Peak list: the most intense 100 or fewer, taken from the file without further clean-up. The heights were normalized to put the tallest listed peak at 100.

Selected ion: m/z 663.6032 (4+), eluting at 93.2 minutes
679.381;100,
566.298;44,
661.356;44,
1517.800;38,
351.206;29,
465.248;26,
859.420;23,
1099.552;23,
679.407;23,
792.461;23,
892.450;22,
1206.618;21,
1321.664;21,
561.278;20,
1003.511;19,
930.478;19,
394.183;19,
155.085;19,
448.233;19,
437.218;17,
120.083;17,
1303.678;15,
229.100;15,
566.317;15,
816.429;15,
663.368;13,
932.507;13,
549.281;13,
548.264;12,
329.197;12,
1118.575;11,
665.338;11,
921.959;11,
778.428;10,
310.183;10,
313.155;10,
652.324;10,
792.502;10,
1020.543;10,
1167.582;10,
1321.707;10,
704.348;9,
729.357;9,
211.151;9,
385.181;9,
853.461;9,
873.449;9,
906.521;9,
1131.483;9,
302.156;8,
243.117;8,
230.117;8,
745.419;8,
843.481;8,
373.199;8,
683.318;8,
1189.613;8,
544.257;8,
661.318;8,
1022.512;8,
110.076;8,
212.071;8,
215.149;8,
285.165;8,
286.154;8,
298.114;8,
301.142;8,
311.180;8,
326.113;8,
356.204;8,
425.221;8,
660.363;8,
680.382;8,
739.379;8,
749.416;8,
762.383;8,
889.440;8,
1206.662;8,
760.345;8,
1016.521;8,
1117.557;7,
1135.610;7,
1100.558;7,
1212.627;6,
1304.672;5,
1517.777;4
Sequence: GPFQNLVEHLADPVNNNILTNFGK
Probability correct: 99%
Molecular formula: C119H183N33O36 | Monoisotopic mass: 2650.3503 Da | Share of listed intensity explained: 49% | Taxon: Chlamydomonas reinhardtii | Observed mass: 2650.384 Da | Stretches of unproven order: G1-P2, Q4-N5, L6-H9, P13-V14, F22-K24
Fragment matches:
m/z 120.083: imm F
m/z 155.085: b2
m/z 302.156: b3
m/z 351.206: y3
m/z 425.221: int. PVNN
m/z 437.218: int. HLAD
m/z 465.248: y4
m/z 544.257: b5
m/z 566.298: y5
m/z 652.324: b12-H2O²⁺
m/z 661.318: b12²⁺
m/z 661.356: y6-H2O
m/z 679.381: y6
m/z 680.382: y6 M+1
m/z 739.379: b7-NH3
m/z 792.461: y7
m/z 816.429: b15²⁺
m/z 873.449: b16²⁺
m/z 906.521: y8
m/z 921.959: b17-NH3²⁺
m/z 930.478: b17²⁺
m/z 1003.511: y9-NH3
m/z 1020.543: y9
m/z 1022.512: b9
m/z 1117.557: b10-H2O
m/z 1118.575: b10-NH3
m/z 1135.610: b10
m/z 1189.613: b11-NH3
m/z 1206.618: b11
m/z 1303.678: b12-H2O
m/z 1304.672: b12-H2O M+1
m/z 1321.664: b12
m/z 1517.777: b14

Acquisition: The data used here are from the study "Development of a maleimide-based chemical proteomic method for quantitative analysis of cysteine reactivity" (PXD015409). The sample material stems from Chlamydomonas reinhardtii. Cells lysed and labelled with N-propargylmaleimide, click-conjugated to DADPS biotin-azide, streptavidin enriched, on-resin trypsin digestion, acid-cleaved elution, SPE desalted; nanoACQUITY UPLC with TripleTOF 5600 analysis. Recorded for this sample: strain: CC-2895 6145c mt-; genotype: wild type; material: cells; medium: Tris-acetate-phosphate (TAP); time: mid-log phase; treatment: N-propargylmaleimide labelling. The protease used was trypsin. The data come from TripleTOF 5600.